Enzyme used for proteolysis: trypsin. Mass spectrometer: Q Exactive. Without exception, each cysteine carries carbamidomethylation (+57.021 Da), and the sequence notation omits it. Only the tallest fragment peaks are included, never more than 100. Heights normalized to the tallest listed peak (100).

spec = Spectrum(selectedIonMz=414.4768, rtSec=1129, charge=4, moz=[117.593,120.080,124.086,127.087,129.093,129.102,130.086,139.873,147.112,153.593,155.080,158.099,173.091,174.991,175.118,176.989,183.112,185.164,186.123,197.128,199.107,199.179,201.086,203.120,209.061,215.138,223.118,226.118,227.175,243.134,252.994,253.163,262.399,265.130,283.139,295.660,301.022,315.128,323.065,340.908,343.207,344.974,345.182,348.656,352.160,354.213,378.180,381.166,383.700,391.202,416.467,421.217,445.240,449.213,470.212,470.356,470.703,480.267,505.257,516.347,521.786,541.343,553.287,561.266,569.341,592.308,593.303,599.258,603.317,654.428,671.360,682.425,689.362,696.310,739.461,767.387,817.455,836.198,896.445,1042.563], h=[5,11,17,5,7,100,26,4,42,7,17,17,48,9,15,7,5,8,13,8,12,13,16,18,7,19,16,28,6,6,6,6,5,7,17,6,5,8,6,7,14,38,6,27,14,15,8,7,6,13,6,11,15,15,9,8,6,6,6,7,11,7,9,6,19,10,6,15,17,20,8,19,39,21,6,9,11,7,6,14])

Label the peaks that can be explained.
147.112 y1 | 445.240 y5 | 592.308 y6 | 689.362 y7 | 345.182 y7++ | 817.455 y8 | 1042.563 y10 | 521.786 y10++ | 671.360 y13++ | 201.086 b2 | 129.102 y1-H2O | 130.086 y1-NH3 | 186.123 y2-H2O | 173.091 a2 | 354.213 internal KPQ | 120.080 imm F

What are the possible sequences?
AELNGKPQKPFGPSGK - very high, 99%

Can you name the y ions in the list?
y1, y5, y6, y7, y8, y10 and y13.

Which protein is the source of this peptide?
Cytoskeleton protein RodZ-like C-terminal domain-containing protein (NITMOv2_3687, A0A0K2GGV8), residues 281 to 296.